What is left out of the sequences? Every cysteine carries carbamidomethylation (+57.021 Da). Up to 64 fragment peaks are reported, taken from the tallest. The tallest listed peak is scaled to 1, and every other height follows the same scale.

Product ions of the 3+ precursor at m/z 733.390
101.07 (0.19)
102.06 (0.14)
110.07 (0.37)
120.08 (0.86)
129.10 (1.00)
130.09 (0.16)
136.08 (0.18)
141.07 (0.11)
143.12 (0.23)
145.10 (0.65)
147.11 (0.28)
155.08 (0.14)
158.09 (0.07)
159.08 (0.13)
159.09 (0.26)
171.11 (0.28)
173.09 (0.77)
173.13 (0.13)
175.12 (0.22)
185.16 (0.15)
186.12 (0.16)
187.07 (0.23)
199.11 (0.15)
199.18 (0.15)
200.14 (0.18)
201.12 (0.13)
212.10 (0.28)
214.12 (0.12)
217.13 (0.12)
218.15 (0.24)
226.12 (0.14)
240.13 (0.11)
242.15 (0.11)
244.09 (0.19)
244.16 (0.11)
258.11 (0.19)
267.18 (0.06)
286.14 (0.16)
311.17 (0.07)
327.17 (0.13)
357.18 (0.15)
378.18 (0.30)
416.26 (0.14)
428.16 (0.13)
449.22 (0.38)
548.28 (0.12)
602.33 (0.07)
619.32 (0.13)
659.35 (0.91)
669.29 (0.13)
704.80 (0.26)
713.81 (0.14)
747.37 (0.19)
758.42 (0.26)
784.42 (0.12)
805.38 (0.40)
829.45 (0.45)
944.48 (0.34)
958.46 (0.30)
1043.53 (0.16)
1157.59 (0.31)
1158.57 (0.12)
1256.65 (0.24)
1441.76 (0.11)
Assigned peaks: 175.12 [y1+], 416.26 [y4+], 602.33 [y6+], 659.35 [y7+], 758.42 [y8+], 829.45 [y9+], 944.48 [y10+], 1157.59 [y12+], 1256.65 [y13+], 1441.76 [y15+], 173.09 [b2+], 158.09 [y1-NH3+], 155.08 [b2-H2O+], 145.10 [a2+], 244.16 [a3+], 214.12 [internal VGG], 242.15 [internal ALG], 244.09 [internal GGE], 258.11 [internal GEA], 286.14 [internal AVN(deam)], 357.18 [internal AVN(deam)A], 102.06 [imm E], 159.09 [imm W]
ID: TAVN(deam)ALWGKVNVDAVGGEALGR
Conf.: 0.95
Calculated monoisotopic mass: 2197.1491 Da | Share of listed intensity explained: 40% | Bond coverage: 11 of 21 | Source protein: Hemoglobin subunit delta (HBD, P02042) | Location: 10-31 | Precursor neutral mass: 2197.148 Da

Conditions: This one is from Homo sapiens. Proteins were cut into peptides with trypsin. Peptides were fragmented with HCD.